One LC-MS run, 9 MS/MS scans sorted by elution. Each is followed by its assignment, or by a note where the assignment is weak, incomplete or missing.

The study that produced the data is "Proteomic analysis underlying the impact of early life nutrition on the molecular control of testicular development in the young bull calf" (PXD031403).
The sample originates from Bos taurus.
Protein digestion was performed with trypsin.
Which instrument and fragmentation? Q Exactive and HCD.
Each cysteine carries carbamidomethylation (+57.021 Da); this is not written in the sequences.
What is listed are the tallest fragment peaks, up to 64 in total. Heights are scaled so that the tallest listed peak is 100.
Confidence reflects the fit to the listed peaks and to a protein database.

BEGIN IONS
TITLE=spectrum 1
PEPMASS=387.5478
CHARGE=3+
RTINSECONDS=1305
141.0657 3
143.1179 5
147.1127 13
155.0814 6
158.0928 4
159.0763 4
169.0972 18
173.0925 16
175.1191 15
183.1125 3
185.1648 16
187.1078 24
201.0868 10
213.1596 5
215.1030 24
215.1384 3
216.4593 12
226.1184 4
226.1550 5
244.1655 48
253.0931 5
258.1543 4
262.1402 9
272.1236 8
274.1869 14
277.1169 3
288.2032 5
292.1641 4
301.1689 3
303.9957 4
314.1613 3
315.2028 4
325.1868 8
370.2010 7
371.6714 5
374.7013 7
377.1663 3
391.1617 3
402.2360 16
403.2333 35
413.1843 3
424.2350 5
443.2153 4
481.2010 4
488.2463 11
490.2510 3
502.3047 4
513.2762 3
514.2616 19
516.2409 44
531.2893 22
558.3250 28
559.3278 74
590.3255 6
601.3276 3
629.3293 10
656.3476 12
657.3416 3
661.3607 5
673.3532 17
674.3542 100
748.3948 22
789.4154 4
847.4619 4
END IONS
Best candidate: AEIVSASEARK - 0.90
Peak identities: 147.1127 y1 | 173.0925 a2 | 201.0868 b2 | 374.7013 y7^2 | 424.2350 y8^2 | 590.3255 y5 | 661.3607 y6 | 748.3948 y7 | 847.4619 y8
Likely also present: VDGVSAPK, 2+, precursor 386.71. Ions: 215.1030 b2 | 244.1655 y2 | 272.1236 b3 | 315.2028 y3 | 402.2360 y4 | 558.3250 y6 | 673.3532 y7

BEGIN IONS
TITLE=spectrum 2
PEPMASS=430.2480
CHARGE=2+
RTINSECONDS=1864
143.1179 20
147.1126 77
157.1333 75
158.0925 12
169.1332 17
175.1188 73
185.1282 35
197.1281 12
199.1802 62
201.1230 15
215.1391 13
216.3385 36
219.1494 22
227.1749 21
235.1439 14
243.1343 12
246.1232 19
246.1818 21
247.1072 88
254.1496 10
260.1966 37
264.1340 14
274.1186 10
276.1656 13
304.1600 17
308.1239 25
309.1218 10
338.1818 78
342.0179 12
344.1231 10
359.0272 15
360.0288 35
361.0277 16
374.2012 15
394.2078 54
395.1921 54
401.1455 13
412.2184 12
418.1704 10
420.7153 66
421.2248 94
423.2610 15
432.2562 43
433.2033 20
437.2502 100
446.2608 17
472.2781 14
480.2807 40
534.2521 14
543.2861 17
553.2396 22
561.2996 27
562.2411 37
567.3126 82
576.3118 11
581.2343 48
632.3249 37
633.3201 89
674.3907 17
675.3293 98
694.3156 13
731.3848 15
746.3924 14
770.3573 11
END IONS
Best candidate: LIVEETR - 0.80 / ILSLEER - 0.10
Peak identities (top candidate): 158.0925 y1-NH3 | 175.1188 y1 | 199.1802 a2 | 227.1749 b2 | 276.1656 y2 | 534.2521 y4 | 633.3201 y5

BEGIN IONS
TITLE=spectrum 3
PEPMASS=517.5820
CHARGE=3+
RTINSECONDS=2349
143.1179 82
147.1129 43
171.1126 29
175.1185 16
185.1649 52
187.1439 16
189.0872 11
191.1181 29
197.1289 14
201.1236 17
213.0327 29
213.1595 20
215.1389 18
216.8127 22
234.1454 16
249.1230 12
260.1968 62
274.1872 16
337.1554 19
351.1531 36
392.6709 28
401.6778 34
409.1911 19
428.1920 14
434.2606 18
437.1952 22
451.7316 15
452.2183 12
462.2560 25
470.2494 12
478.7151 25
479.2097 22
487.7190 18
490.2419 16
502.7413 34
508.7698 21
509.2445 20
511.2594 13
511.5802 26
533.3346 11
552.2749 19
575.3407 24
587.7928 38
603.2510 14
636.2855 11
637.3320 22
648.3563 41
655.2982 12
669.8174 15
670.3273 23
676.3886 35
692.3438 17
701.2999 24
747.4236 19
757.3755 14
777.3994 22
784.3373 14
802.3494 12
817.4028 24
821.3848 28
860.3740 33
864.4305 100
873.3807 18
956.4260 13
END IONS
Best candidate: QLYESLM(+15.99)EAHASR - 0.90
Peak identities: 175.1185 y1 | 409.1911 y7^2 | 470.2494 y4 | 509.2445 y9^2 | 511.5802 prec-H2O^3 | 636.2855 b11-H2O^2 | 655.2982 y11^2 | 670.3273 y6
Likely also present: HRDYETATLSDIK, 3+, precursor 516.93. Ions: 147.1129 y1 | 260.1968 y2 | 462.2560 y4 | 575.3407 y5 | 676.3886 y6 | 701.2999 b5 | 747.4236 y7 | 802.3494 b6

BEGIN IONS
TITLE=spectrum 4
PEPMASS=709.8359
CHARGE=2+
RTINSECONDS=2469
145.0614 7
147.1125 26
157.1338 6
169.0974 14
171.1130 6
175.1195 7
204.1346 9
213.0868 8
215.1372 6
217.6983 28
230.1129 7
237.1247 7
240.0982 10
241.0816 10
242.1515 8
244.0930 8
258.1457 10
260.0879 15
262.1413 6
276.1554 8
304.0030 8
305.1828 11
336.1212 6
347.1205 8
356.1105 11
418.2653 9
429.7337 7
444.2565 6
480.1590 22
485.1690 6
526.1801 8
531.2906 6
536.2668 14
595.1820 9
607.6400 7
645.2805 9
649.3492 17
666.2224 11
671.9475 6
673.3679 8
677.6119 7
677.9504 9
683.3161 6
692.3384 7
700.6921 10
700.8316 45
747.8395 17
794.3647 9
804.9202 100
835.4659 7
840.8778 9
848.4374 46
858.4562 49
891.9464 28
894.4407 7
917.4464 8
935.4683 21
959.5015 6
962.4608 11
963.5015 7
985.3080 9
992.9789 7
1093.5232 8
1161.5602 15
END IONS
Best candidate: QEDSTPDEVLTGK - 0.99
Peak identities: 147.1125 y1 | 204.1346 y2 | 230.1129 a2 | 240.0982 b2-H2O | 241.0816 b2-NH3 | 305.1828 y3 | 356.1105 b3-NH3 | 418.2653 y4 | 429.7337 y8^2 | 700.8316 prec-H2O^2 | 858.4562 y8 | 959.5015 y9 | 1161.5602 y11

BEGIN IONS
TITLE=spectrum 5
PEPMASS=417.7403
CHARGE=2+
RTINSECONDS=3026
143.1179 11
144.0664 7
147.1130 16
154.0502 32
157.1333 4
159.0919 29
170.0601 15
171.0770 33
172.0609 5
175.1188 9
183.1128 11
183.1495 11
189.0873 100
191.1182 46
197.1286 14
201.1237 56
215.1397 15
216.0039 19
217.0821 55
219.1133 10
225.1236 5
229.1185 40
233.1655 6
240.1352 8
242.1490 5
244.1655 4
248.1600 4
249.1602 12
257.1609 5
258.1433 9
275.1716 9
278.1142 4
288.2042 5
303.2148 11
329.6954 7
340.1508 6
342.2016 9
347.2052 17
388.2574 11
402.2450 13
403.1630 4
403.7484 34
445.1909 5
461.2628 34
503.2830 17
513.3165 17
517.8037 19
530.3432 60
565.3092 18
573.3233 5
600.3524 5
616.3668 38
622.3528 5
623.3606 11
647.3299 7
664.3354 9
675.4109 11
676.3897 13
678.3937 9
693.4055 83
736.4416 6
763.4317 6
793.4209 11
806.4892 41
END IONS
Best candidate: AFIDIQK - 0.90
Peak identities: 147.1130 y1 | 191.1182 a2 | 219.1133 b2 | 257.1609 y2-H2O | 258.1433 y2-NH3 | 275.1716 y2 | 388.2574 y3 | 503.2830 y4 | 616.3668 y5 | 763.4317 y6

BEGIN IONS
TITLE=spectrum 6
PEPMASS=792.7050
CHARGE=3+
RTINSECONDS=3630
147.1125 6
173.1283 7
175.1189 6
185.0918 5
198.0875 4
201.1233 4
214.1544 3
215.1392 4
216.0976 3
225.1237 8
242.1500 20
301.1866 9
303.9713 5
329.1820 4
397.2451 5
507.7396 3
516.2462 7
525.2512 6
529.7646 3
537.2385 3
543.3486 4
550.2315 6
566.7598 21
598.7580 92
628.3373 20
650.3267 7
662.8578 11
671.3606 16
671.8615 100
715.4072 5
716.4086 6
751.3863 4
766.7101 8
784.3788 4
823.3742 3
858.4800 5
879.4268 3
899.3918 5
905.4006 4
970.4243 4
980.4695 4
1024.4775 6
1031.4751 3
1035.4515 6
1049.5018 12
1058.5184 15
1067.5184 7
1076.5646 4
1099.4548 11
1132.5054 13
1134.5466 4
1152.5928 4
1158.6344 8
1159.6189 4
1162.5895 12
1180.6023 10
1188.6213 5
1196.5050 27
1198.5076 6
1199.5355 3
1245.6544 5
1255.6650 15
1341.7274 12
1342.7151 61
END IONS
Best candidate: LDGNHITQTSLPPDM(+15.99)YECLR - 0.90
Peak identities: 175.1189 y1 | 201.1233 a2 | 525.2512 b10-H2O^2 | 537.2385 b5 | 550.2315 y8^2 | 566.7598 y9-CH4SO^2 | 598.7580 y9^2 | 650.3267 b6 | 751.3863 b7 | 823.3742 y6-CH4SO | 879.4268 b8 | 980.4695 b9 | 1035.4515 y8-CH4SO | 1049.5018 b10-H2O | 1067.5184 b10 | 1099.4548 y8 | 1132.5054 y9-CH4SO | 1162.5895 b11-H2O | 1180.6023 b11 | 1196.5050 y9

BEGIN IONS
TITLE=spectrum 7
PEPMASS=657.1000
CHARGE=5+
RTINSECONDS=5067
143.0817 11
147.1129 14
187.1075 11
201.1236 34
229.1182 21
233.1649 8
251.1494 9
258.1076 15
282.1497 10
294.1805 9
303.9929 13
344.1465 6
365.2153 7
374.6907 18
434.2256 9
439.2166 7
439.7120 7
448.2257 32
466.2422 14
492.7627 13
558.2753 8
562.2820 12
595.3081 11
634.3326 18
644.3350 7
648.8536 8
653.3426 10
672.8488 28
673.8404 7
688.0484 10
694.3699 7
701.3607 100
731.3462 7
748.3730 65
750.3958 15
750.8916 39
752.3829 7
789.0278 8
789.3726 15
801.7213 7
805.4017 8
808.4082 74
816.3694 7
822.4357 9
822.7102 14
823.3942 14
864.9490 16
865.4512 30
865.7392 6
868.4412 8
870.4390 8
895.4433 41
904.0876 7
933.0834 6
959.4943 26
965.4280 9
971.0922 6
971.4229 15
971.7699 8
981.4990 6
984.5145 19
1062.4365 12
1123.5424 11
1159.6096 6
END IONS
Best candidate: AADLDSDQTATREEFTAFLHPEEFEHM(+15.99)K - 0.90
Peak identities: 143.0817 b2 | 147.1129 y1 | 258.1076 b3 | 789.0278 y19^3 | 816.3694 y13^2 | 822.7102 y20^3 | 971.0922 y24^3 | 971.4229 y24^3 13C | 1062.4365 y8
Likely also present: LHGGTPANFLDVGGGATVHQVTEAFK, 4+, precursor 656.59. Ions: 251.1494 b2 | 294.1805 y2 | 365.2153 y3 | 595.3081 y5 | 694.3699 y6 | 1123.5424 b11

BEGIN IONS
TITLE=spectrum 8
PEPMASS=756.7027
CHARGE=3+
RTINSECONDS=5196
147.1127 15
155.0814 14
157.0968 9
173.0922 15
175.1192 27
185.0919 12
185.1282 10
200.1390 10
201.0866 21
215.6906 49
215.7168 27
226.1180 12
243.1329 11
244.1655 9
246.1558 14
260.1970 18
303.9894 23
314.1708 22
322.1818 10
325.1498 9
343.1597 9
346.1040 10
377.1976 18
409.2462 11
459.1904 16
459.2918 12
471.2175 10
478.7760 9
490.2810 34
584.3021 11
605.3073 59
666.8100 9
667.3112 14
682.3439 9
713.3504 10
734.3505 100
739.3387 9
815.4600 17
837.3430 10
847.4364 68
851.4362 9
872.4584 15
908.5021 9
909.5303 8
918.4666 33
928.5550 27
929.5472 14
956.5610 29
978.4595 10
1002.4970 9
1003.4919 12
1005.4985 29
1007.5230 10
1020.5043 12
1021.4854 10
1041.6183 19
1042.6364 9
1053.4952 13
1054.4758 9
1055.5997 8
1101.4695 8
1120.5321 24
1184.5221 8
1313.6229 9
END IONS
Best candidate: EALLLHNNDQDSALEDLMAR - 0.99
Peak identities: 173.0922 a2 | 175.1192 y1 | 185.1282 internal-AL | 201.0866 b2 | 243.1329 internal-LE | 246.1558 y2 | 314.1708 b3 | 377.1976 y3 | 409.2462 b4-H2O | 490.2810 y4 | 605.3073 y5 | 666.8100 b12-H2O^2 | 667.3112 b12-NH3^2 | 734.3505 y6 | 739.3387 y13^2 | 847.4364 y7 | 918.4666 y8 | 1002.4970 b9-H2O | 1003.4919 b9-NH3 | 1005.4985 y9 | 1020.5043 b9 | 1120.5321 y10
Likely also present: SPSAQLLEQVAQLK, 2+, precursor 756.43. Ions: 147.1127 y1 | 185.0919 b2 | 260.1970 y2 | 343.1597 b4 | 459.2918 y4 | 471.2175 b5 | 584.3021 b6 | 815.4600 y7

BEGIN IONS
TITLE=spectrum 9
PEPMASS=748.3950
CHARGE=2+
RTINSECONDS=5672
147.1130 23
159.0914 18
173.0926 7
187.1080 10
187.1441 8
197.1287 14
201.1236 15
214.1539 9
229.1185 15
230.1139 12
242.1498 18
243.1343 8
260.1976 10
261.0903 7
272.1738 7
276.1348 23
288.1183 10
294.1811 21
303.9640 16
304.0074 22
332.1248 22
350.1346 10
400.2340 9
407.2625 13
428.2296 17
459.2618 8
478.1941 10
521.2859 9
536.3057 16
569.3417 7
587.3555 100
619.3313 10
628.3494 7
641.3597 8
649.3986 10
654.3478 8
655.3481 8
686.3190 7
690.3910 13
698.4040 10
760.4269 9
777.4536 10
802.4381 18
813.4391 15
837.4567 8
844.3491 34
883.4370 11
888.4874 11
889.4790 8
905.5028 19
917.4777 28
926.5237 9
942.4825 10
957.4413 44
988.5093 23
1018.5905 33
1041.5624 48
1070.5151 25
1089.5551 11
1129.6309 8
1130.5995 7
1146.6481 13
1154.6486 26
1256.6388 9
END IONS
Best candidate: DSFQLQQIEFLK - 0.99
Peak identities: 147.1130 y1 | 260.1976 y2 | 332.1248 b3-H2O | 350.1346 b3 | 407.2625 y3 | 478.1941 b4 | 536.3057 y4 | 649.3986 y5 | 760.4269 y6-NH3 | 777.4536 y6 | 888.4874 y7-NH3 | 905.5028 y7 | 942.4825 b8-H2O | 1018.5905 y8 | 1129.6309 y9-NH3 | 1146.6481 y9
Likely also present: VSLERLDLDLTADSQPPVFK, 3+, precursor 748.40. Ions: 187.1080 b2 | 294.1811 y2 | 587.3555 y5 | 917.4777 y8 | 988.5093 y9 | 1041.5624 b9 | 1089.5551 y10 | 1154.6486 b10